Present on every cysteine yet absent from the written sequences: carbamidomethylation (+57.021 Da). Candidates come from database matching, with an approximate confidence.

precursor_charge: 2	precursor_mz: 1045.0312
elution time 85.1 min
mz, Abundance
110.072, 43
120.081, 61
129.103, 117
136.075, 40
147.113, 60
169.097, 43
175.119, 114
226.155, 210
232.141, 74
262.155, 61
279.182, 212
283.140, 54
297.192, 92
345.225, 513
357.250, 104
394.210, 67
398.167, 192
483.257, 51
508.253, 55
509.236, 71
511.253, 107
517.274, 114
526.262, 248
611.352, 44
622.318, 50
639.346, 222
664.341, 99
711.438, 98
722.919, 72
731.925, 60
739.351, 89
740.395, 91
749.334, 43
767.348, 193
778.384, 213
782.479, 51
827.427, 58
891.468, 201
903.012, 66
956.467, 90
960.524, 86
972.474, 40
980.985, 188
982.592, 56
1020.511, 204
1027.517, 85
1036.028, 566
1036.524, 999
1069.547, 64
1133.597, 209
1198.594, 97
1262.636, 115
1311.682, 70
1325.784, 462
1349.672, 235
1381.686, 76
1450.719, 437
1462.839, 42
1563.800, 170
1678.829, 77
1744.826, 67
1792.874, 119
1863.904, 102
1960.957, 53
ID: KPANDITSQ[Deamidated]LEINFGDLGR
P(correct): 99%
Monoisotopic mass: 2088.0487 Da
Error: -0.4 ppm
Backbone bonds with an ion: 17 of 18
Protein's organism: Homo sapiens
Observed mass: 2088.048 Da
Annotation: 120.081 is immonium F; 169.097 is internal-PA; 175.119 is y1; 226.155 is b2; 232.141 is y2; 279.182 is b3-H2O; 283.140 is internal-PAN; 297.192 is b3; 345.225 is y3; 394.210 is b4-NH3; 398.167 is internal-PAND; 508.253 is b5-H2O; 509.236 is b5-NH3; 511.253 is internal-PANDI; 517.274 is y5; 526.262 is b5; 611.352 is a6; 622.318 is b6-NH3; 639.346 is b6; 664.341 is y6; 740.395 is b7; 778.384 is y7; 827.427 is b8; 891.468 is y8; 956.467 is b9; 972.474 is y18-NH3++; 980.985 is y18++; 1020.511 is y9; 1036.028 is prec-H2O++; 1036.524 is prec-NH3++; 1069.547 is b10; 1133.597 is y10; 1198.594 is b11; 1262.636 is y11; 1311.682 is b12; 1349.672 is y12; 1450.719 is y13; 1563.800 is y14; 1678.829 is y15; 1744.826 is b16; 1792.874 is y16; 1863.904 is y17; 1960.957 is y18

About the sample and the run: This sample is of Homo sapiens origin. Experimental condition: material: kidney tissue; method: LC-MS/MS, Q Exactive HF. enzyme=trypsin. Fragmentation type: HCD.